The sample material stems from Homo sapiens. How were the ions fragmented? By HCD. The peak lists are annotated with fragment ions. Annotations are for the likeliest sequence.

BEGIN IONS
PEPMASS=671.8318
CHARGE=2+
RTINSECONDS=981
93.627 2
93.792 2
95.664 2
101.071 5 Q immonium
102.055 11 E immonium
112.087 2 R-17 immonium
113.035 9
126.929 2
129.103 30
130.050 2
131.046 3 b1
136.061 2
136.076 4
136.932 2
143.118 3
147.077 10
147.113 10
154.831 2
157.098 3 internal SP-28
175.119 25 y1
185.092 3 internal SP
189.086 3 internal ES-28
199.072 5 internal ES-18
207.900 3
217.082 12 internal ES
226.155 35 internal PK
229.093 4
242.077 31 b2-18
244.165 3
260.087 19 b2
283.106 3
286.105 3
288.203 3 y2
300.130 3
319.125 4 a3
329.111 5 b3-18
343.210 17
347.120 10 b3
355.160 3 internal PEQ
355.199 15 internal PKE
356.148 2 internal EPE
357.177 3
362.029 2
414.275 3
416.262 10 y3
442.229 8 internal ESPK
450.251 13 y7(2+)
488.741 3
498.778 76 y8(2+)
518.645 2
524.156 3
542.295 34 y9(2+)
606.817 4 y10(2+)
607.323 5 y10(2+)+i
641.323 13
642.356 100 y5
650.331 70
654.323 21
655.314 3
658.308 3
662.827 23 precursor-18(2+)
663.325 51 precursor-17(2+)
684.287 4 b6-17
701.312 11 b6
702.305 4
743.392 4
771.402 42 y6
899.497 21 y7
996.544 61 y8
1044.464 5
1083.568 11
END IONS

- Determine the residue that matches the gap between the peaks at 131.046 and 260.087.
  The interval measures 129.041 and matches glutamate (E), residue mass 129.043.

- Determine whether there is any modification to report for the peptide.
  Yes, it bears carbamylation on the N-terminus.

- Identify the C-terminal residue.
  R, that is, arginine.

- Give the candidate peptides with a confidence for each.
  (carb)-SESPKEPEQLR [firm]

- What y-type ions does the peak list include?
  y1, y2, y3, y5, y6, y7, y8, y9 and y10.